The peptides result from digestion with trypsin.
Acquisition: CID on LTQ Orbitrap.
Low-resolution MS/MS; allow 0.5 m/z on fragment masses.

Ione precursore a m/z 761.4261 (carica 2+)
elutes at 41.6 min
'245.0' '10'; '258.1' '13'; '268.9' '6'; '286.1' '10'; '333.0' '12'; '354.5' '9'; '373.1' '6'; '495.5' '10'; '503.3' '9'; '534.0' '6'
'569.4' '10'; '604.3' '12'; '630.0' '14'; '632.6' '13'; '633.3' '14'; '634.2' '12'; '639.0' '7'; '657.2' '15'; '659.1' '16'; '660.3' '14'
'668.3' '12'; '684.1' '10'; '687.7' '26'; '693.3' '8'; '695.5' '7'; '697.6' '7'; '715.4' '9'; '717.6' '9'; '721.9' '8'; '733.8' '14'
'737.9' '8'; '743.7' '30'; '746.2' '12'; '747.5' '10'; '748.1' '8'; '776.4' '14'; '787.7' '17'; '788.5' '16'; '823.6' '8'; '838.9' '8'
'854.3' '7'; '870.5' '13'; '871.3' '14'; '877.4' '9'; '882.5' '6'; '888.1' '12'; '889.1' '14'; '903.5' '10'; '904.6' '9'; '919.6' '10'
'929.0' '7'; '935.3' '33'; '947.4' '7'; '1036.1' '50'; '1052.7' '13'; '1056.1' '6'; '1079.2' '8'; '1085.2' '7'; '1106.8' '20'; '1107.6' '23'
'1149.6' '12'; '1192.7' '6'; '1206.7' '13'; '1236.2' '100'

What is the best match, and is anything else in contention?
1) WVSITFAPTVSSVK	98%

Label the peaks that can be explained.
m/z 333.0: y3
m/z 935.3: y9
m/z 1036.1: y10
m/z 1149.6: y11
m/z 1236.2: y12
m/z 668.3: y13++
m/z 286.1: b2
m/z 373.1: b3
m/z 268.9: b2-NH3
m/z 258.1: a2

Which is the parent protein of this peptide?
PTS system IID component (Man family) (C8U37_10883, A0A2T5IL09), residues 205 to 218.